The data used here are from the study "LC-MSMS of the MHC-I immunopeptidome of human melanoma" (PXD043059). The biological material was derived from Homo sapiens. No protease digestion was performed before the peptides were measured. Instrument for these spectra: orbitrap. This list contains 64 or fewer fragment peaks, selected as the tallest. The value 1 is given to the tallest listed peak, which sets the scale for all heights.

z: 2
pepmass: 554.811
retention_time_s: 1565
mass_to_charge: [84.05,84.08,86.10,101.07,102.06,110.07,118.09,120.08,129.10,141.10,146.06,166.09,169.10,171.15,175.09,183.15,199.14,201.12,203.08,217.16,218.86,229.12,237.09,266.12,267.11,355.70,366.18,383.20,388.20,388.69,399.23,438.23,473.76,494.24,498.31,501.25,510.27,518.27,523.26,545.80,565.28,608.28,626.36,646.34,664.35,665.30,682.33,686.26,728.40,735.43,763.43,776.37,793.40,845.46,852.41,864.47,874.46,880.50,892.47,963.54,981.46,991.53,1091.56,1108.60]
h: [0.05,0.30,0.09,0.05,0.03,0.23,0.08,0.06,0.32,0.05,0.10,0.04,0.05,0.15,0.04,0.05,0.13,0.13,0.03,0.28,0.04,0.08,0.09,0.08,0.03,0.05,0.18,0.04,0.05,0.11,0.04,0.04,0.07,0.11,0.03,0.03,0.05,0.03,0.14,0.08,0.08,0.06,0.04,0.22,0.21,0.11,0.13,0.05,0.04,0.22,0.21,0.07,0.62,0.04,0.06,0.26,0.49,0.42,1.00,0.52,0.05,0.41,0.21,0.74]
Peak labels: y1 (118.09) | y2 (217.16) | y8 (880.50) | b2 (229.12) | b3 (366.18) | b4 (494.24) | b5 (608.28) | b6 (665.30) | b7 (793.40) | b8 (892.47) | b9 (991.53) | y2-H2O (199.14) | b7-NH3 (776.37) | b7-H2O++ (388.20) | b7-NH3++ (388.69) | b8-H2O (874.46) | a2 (201.12) | a8 (864.47) | a9 (963.54) | internal HQ (266.12) | internal EH (267.11) | internal NGKV (399.23) | immonium E-H2O (84.05) | immonium K-NH3 (84.08) | immonium Q (101.07) | immonium E (102.06) | immonium H (110.07)
Top candidate: VEHQNGKVVV
Match confidence: confident, 99%
Chemical formula: C48H81N15O15
Calculated monoisotopic mass: 1107.6037 Da
Share of listed intensity explained: 60%
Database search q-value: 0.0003
Protein: Large ribosomal subunit protein uL18m (MRPL18, Q9H0U6)
Measured neutral mass: 1107.607 Da